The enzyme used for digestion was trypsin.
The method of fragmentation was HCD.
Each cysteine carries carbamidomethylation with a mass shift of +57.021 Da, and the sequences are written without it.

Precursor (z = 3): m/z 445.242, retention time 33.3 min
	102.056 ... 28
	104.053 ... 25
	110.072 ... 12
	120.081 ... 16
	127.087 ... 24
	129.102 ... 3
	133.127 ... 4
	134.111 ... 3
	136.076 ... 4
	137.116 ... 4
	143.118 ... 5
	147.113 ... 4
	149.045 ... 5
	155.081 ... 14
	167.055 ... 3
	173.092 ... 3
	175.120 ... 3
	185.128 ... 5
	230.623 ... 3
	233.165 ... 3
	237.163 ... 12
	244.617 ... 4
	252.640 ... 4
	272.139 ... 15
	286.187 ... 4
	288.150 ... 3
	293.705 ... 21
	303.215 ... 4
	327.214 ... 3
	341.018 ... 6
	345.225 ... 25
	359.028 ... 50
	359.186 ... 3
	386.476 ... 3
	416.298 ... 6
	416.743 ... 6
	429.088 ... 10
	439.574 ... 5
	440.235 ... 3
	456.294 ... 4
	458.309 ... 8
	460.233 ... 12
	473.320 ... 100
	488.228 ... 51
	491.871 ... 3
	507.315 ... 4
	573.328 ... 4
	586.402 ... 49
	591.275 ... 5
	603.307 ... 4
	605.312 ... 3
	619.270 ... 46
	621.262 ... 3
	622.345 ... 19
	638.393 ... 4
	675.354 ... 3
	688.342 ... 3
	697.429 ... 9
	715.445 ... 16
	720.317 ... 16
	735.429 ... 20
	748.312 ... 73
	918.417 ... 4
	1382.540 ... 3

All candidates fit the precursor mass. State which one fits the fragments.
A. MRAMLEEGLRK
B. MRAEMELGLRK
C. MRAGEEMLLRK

B, that is, MRAEMELGLRK.

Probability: 99%
Annotated peaks: 473.320 y4; 748.312 b6; 488.228 b4; 586.402 y5; 619.270 b5; 102.056 immonium E; 104.053 immonium M; 293.705 y5^2; 715.445 y6; 720.317 a6; 237.163 y4^2; 460.233 a4; 697.429 y6-H2O; 416.298 y3; 591.275 a5; 147.113 y1; 244.617 b4^2; 456.294 y4-NH3; 286.187 y2-NH3; 303.215 y2; 918.417 b8; 288.150 b2; 129.102 y1-H2O; 327.214 GLR internal; 359.186 b3